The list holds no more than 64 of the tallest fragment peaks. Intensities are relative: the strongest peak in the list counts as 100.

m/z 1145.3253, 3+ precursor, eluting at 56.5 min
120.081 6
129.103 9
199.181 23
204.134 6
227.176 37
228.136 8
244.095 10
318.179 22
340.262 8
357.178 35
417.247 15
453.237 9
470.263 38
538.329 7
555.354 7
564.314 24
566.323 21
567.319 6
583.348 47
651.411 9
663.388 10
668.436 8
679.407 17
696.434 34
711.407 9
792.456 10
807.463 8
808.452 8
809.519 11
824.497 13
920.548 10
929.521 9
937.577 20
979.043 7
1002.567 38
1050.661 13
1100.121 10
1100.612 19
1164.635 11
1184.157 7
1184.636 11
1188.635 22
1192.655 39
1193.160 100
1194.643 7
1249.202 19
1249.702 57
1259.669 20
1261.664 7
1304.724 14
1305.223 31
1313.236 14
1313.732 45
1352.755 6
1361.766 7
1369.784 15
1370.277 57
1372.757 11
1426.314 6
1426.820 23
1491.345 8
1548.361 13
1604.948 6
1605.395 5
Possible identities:
* LLINELLQLGQGSVVELNKLAGEPLEVFVNGK [confident, 99%]
Modifications: none; Calculated mass: 3432.9232 Da; Error: +9.0 ppm; Intensity explained: 69%; Source protein: Flagellar motor switch protein FliN (fliN, Q72G17); Protein's organism: Nitratidesulfovibrio vulgaris; Neutral mass: 3432.954 Da; Residues the ladder does not order: N4-E5, G10-Q11, G12-K19, G22-E23, P24-E26, G31-K32
Ions assigned: y23^2 13C = 1193.160 | b5 = 583.348 | y23^2 = 1192.655 | int. LINE = 470.263 | y9 = 1002.567 | b2 = 227.176 | int. INE = 357.178 | b6 = 696.434 | y25-NH3^2 13C = 1305.223 | y5 = 564.314 | b27-H2O^2 = 1426.820 | a2 = 199.181 | y11 = 1188.635 | y3 = 318.179 | b5-NH3 = 566.323 | b8 = 937.577 | y12 = 1259.669 | y24^2 = 1249.202 | b6-NH3 = 679.407 | y26^2 = 1369.784 | y4 = 417.247 | y25^2 = 1313.236 | y25-NH3^2 = 1304.724 | b9 = 1050.661 | y13 = 1372.757 | b7 = 809.519 | y21^2 = 1100.121 | y6 = 663.388 | b8-NH3 = 920.548 | int. NE = 244.095 | y1-H2O = 129.103 | b3 = 340.262 | a6 = 668.436 | int. IN = 228.136 | a5 = 555.354 | y2 = 204.134 | y27^2 = 1426.314 | Imm-F = 120.081

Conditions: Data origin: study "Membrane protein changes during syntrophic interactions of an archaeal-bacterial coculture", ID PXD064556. Organisms in this study: Nitratidesulfovibrio vulgaris str. Hildenborough and Methanococcus maripaludis S2. Protease for the digest: trypsin. The spectra come from Orbitrap Exploris 480, and fragmentation was by HCD.